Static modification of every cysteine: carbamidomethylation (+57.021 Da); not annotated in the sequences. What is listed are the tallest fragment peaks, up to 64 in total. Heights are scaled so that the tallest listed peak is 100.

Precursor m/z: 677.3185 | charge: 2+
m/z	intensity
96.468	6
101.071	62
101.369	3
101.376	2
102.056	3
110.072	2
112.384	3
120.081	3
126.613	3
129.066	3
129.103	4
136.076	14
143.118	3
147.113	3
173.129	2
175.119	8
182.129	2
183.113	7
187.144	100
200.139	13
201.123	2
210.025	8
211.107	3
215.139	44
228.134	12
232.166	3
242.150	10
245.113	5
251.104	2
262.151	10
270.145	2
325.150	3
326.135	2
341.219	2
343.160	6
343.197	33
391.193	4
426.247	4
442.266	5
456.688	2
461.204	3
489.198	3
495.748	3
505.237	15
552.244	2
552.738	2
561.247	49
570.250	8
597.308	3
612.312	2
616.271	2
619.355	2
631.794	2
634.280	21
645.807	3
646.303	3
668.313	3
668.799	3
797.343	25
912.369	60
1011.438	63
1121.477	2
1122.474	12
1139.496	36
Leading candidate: TLQVDYENESR - near certain
Mass error: +1.2 ppm
Matched intensity: 85%
Backbone bonds with an ion: 9 of 10
Protein: Myo-2 (WBGene00116910, A0A2A6D0B2)
Position in protein: 2583-2593
Precursor neutral mass: 1352.622 Da
Order not fixed by the main ion series: T1-L2
Annotated peaks: 101.071 (Imm-Q) | 102.056 (Imm-E) | 136.076 (Imm-Y) | 175.119 (y1) | 187.144 (a2) | 200.139 (int. QV-CO) | 215.139 (b2) | 228.134 (int. QV) | 242.150 (int. LQ) | 262.151 (y2) | 341.219 (int. LQV) | 343.160 (int. QVD) | 343.197 (b3) | 391.193 (y3) | 442.266 (b4) | 456.688 (y7 2+) | 505.237 (y4) | 561.247 (y9-H2O 2+) | 570.250 (y9 2+) | 616.271 (y5-H2O) | 634.280 (y5) | 668.313 (parent-H2O 2+) | 668.799 (parent-NH3 2+) | 797.343 (y6) | 912.369 (y7) | 1011.438 (y8) | 1121.477 (y9-H2O) | 1122.474 (y9-NH3) | 1139.496 (y9)

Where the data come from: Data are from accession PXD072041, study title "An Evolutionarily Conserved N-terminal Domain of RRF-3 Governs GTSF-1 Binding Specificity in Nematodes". Species in the dataset: Caenorhabditis briggsae and Pristionchus pacificus. The study tests whether the nematode GTSF-1 binds the RNA-dependent RNA polymerase RRF-3, rather than PIWI, across nematode species, and maps the binding domain. Immunoprecipitation with mass spectrometry of GTSF-1 from gravid adult lysates of C. briggsae and P. pacificus was compared with rabbit IgG control pull-downs or gtsf-1 deletion animals, with 4 biological replicates. Sample conditions: material: whole animals (gravid adults); genotype: wild type; treatment: IgG control (rabbit IgG); time: adult; extract: immunoprecipitation. Proteins were digested with trypsin. The peptide ions were fragmented by HCD; the mass spectrometer was Q Exactive Plus.